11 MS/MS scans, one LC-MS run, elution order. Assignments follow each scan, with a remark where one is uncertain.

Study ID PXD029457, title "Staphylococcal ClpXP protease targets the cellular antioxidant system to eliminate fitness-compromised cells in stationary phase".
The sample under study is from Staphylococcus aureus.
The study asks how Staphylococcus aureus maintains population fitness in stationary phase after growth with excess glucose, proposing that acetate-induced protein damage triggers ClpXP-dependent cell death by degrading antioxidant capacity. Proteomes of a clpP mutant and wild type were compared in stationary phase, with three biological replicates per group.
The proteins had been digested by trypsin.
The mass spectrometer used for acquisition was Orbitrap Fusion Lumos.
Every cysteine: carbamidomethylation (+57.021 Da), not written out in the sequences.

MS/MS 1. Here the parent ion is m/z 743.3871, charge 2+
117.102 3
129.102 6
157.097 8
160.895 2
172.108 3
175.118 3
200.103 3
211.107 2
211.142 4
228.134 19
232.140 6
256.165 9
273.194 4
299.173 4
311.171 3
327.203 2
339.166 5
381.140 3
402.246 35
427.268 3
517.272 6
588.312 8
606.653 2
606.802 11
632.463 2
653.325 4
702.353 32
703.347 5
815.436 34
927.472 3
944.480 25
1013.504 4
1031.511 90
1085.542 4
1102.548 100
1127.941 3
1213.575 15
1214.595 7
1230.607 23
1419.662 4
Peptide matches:
#1 GVVQASEINADGIGR: almost certain, 99%
Modifications: none
Bond coverage: 12 of 14
Species: Staphylococcus aureus
Specificity: one end was not made by the enzyme
Interpreted peaks: 129.102: a2; 157.097: b2; 172.108: int QA-CO; 175.118: y1; 200.103: int QA; 228.134: int VQ; 232.140: y2; 256.165: b3; 299.173: int VQA; 327.203: int VVQ; 402.246: y4; 517.272: y5; 588.312: y6; 606.802: y12-H2O(2+); 653.325: b7-H2O; 702.353: y7; 815.436: y8; 944.480: y9; 1013.504: y10-H2O; 1031.511: y10; 1102.548: y11; 1213.575: y12-NH3; 1230.607: y12

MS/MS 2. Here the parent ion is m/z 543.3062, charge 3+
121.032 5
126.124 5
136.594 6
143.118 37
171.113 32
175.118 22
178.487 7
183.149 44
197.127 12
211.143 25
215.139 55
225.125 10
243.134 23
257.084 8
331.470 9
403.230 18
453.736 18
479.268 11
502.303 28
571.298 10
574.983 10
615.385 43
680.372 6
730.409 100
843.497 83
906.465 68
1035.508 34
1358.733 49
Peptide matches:
#1 GLVPIIEPEVNINAK, carrying a sodium ion in place of a proton (+21.982 Da) at an undetermined site: about even, 40%
Interpreted peaks: 143.118: a2; 171.113: b2; 453.736: y8(2+); 906.465: y8; 1035.508: y9; 1358.733: y12

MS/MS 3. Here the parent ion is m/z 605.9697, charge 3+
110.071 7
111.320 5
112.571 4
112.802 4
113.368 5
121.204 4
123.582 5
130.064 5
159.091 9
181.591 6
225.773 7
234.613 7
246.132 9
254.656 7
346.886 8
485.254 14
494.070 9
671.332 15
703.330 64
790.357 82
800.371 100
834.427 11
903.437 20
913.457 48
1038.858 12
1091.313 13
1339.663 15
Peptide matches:
#1 HSLFWELLSPNSEEK: more likely than not, 65%
#2 HSLFWEILSPNSEEK: less likely, 25%
These differ only by I and L, which have the same mass.
Interpreted peaks (top candidate): 110.071: H immonium; 159.091: W immonium; 485.254: b4; 671.332: b5; 703.330: y6; 790.357: y7; 800.371: b6; 903.437: y8; 913.457: b7

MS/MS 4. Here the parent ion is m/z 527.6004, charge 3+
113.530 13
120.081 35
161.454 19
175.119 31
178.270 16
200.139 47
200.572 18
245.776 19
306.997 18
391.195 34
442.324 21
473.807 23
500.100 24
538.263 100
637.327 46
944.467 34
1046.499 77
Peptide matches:
#1 NLLGHDFFVFTDR: highly likely, 90%
Modifications: none
Bond coverage: 5 of 12
Species: Staphylococcus aureus
Specificity: one end was not made by the enzyme
Interpreted peaks: 120.081: F immonium; 175.119: y1; 200.139: a2; 391.195: y3; 538.263: y4; 637.327: y5; 944.467: b8; 1046.499: y8

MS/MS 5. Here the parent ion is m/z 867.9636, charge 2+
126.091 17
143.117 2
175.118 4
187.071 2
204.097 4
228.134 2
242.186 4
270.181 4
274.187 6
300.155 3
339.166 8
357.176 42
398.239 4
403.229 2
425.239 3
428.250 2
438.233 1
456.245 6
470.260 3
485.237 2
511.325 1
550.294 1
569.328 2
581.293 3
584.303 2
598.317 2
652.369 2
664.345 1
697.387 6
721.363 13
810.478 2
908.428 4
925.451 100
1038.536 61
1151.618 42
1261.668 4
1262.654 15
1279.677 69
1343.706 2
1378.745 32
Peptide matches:
#1 GEK[Acetyl]VQLIGFGNFEVR: highly likely, 90%
Modifications: acetylation on K3
Bond coverage: 12 of 14
Species: Staphylococcus aureus
Interpreted peaks: 126.091: K(ac)-NH3 immonium; 143.117: K(ac) immonium; 175.118: y1; 187.071: b2; 228.134: int VQ; 242.186: int K[Acetyl]V-CO; 270.181: int K[Acetyl]V; 274.187: y2; 300.155: int EK[Acetyl]; 339.166: b3-H2O; 357.176: b3; 398.239: int K[Acetyl]VQ; 403.229: y3; 428.250: a4; 438.233: b4-H2O; 456.245: b4; 511.325: int K[Acetyl]VQL; 550.294: y4; 584.303: b5; 664.345: y5; 697.387: b6; 721.363: y6; 810.478: b7; 908.428: y8-NH3; 925.451: y8; 1038.536: y9; 1151.618: y10; 1261.668: y11-H2O; 1262.654: y11-NH3; 1279.677: y11; 1378.745: y12

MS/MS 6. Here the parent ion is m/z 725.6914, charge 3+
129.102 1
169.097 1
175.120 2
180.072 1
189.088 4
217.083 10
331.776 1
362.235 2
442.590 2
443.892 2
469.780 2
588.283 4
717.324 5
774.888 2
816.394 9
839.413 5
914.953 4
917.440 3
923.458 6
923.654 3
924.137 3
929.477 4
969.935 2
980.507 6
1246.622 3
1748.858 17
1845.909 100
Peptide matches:
#1 SELPAEINEQLIVEYYSR and a sodium ion in place of a proton (+21.982 Da), position not fixed by the fragments: highly likely, 90%
Species: Staphylococcus aureus
Interpreted peaks: 169.097: int PA; 175.120: y1; 189.088: a2; 217.083: b2; 588.283: y4; 717.324: y5; 774.888: y12(2+); 816.394: y6; 839.413: y13(2+); 914.953: y15-NH3(2+); 923.458: y15(2+); 929.477: y7; 1748.858: y14; 1845.909: y15

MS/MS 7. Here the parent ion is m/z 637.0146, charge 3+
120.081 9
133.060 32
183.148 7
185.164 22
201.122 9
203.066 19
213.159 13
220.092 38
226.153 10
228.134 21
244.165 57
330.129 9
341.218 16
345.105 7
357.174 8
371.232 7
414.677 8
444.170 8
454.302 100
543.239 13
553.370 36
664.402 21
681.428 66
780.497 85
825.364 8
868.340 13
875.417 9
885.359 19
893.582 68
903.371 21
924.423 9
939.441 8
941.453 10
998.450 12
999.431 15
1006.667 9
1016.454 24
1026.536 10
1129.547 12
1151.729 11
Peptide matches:
#1 LNN[Deamidated]DDSVSGILVQVPLPK: more likely than not, 75%
Interpreted peaks: 185.164: int LV-CO; 203.066: int DS; 213.159: int LV; 226.153: y2-H2O; 228.134: b2; 244.165: y2; 341.218: y6(2+); 345.105: int NN[Deamidated]D; 371.232: int SGIL; 454.302: y4; 553.370: y5; 664.402: y6-NH3; 681.428: y6; 780.497: y7; 885.359: b9-H2O; 893.582: y8; 903.371: b9; 998.450: b10-H2O; 999.431: b10-NH3; 1006.667: y9; 1016.454: b10; 1129.547: b11

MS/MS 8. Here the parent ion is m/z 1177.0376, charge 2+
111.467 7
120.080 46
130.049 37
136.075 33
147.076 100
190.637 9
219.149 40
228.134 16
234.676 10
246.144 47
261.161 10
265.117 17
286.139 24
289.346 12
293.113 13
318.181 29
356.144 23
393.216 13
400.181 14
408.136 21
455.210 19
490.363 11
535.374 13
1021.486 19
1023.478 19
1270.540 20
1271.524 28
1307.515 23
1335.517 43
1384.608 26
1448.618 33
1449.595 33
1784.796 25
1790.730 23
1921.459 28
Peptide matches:
#1 YEDM[Oxidation]NTGEEHLLNLDGIFVQ: highly likely, 90%
Modifications: oxidation on M4
Bond coverage: 8 of 19
Specificity: one end was not made by the enzyme
Interpreted peaks: 120.080: F immonium; 130.049: y1-NH3; 136.075: Y immonium; 147.076: y1; 228.134: y2-H2O; 246.144: y2; 261.161: int IF; 265.117: a2; 286.139: int LDG; 293.113: b2; 318.181: int GIF; 393.216: y3; 400.181: int NLDG; 408.136: b3; 1271.524: b11-CH4SO; 1307.515: a11; 1335.517: b11; 1384.608: b12-CH4SO; 1448.618: b12; 1790.730: b15

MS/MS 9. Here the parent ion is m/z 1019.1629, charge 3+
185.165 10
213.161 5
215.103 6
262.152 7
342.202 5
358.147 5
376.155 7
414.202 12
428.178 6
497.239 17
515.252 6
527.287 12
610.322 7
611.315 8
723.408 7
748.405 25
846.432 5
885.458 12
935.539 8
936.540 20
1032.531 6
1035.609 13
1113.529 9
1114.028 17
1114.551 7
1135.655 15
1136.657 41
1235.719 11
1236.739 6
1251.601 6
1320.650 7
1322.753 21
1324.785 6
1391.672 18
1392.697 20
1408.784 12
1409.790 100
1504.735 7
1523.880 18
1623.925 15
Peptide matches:
#1 LVEM[Oxidation]VEIPTNDFFIACQFHPEFLSR: highly likely, 90%
Modifications: oxidation on M4
Bond coverage: 9 of 24
Species: Staphylococcus aureus
Interpreted peaks: 185.165: a2; 213.161: b2; 262.152: y2; 342.202: b3; 748.405: y6; 885.458: y7; 1032.531: y8; 1113.529: y18(2+); 1114.028: y18(2+) iso1; 1391.672: y11; 1504.735: y12

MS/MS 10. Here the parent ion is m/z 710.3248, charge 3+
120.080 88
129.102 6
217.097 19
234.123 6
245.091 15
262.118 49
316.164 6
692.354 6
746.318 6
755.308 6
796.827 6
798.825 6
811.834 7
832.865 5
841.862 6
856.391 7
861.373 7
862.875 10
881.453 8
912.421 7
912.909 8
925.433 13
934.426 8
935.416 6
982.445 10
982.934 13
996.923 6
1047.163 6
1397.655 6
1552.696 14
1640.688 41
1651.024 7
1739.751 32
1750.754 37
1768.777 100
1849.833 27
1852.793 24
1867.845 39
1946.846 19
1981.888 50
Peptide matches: unidentified

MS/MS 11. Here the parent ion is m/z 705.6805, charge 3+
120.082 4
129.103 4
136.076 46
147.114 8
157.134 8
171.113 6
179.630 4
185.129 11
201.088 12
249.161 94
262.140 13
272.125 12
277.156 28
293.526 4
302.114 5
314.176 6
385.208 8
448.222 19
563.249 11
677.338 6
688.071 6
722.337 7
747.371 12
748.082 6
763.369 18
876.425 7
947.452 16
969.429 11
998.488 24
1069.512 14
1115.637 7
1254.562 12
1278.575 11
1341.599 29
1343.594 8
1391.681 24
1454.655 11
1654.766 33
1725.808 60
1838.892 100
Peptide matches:
#1 YIIAEALSDAVAEALDWDK + a sodium ion in place of a proton (+21.982 Da) (site open): highly likely, 90%
Interpreted peaks: 129.103: y1-H2O; 136.076: Y immonium; 147.114: y1; 157.134: int IA-CO; 171.113: int AV; 185.129: int IA; 201.088: int AE; 249.161: a2; 262.140: y2; 272.125: int AEA; 277.156: b2; 302.114: int DW; 385.208: int IAEA; 448.222: y3; 563.249: y4; 747.371: y6; 763.369: y14(2+); 876.425: y7; 947.452: y8; 998.488: b9; 1069.512: b10; 1254.562: y11; 1341.599: y12; 1654.766: y15; 1725.808: y16; 1838.892: y17